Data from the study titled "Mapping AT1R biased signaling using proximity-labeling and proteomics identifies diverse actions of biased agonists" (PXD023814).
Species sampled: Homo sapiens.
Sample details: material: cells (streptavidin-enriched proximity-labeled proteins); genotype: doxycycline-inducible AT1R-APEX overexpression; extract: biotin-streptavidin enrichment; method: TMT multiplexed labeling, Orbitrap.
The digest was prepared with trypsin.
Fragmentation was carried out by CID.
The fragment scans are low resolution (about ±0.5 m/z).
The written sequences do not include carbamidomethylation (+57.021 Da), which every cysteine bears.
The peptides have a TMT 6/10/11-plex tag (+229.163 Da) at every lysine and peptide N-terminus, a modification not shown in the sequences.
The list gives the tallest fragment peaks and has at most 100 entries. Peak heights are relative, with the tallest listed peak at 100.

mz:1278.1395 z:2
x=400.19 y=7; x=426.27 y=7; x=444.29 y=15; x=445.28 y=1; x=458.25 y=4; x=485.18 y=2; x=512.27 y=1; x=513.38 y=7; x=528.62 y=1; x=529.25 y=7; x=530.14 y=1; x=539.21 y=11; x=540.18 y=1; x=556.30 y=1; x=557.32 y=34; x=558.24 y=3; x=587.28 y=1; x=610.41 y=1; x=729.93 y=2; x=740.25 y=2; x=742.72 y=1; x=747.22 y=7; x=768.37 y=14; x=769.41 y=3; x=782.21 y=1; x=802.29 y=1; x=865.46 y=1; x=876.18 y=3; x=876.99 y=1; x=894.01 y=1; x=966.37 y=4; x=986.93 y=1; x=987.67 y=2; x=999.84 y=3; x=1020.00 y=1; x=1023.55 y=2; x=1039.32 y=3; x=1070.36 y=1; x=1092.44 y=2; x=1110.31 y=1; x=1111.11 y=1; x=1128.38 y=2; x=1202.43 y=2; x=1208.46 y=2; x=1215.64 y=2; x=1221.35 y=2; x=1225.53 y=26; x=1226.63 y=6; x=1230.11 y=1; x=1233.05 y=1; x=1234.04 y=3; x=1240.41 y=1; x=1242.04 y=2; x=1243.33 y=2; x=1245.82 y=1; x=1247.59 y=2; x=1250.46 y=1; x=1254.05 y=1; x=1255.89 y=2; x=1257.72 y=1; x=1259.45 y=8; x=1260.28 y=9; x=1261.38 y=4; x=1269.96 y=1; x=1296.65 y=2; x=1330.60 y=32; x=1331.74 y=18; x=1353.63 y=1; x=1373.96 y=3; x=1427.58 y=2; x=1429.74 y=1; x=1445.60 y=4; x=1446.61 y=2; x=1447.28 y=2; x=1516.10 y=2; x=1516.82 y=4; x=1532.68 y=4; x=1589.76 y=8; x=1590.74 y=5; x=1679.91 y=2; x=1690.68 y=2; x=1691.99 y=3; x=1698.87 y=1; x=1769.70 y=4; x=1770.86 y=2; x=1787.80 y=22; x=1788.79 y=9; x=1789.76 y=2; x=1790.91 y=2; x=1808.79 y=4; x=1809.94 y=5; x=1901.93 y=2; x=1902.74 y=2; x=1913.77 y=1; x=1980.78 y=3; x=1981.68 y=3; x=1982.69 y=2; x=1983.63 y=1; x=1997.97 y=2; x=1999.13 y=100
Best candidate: LTIPNPTGSDAGYYECEAVLR
Estimated probability: 99%
Could also be: none
Formula: C109[13C]4H176N27[15N]O37S
Calculated monoisotopic mass: 2554.2576 Da
Error: +2.7 ppm
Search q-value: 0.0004
Species: Homo sapiens
What each peak is: y4 = 458.25; y6 +CE = 747.22; y7 +E = 876.18; y8 +Y = 1039.32; y9 +Y = 1202.43; y10 +G = 1259.45; y11 +A = 1330.60; y12 +D = 1445.60; y13 +S = 1532.68; y14 +G = 1589.76; y16 +PT = 1787.80; y18 +PN = 1999.13; y18++ = 999.84; b2 +LT = 444.29; b3 +I = 557.32; b5 +PN = 768.37; b7 +PT = 966.37; b8 +G = 1023.55; b10 +SD = 1225.53; b11 +A = 1296.65; b13 +GY = 1516.82; b15 +YE = 1808.79; y16-H2O = 1769.70; y18-H2O = 1980.78; b2-H2O = 426.27; b3-H2O = 539.21; a3 = 529.25; b2 isotope = 445.28; b3-H2O isotope = 540.18; b3 isotope = 558.24; b5 isotope = 769.41; y7 isotope = 876.99; b10 isotope = 1226.63; y11 isotope = 1331.74; y12 isotope = 1446.61; y14 isotope = 1590.74; y16-H2O isotope = 1770.86; y16 isotope = 1788.79; b15 isotope = 1809.94; y18-H2O isotope = 1981.68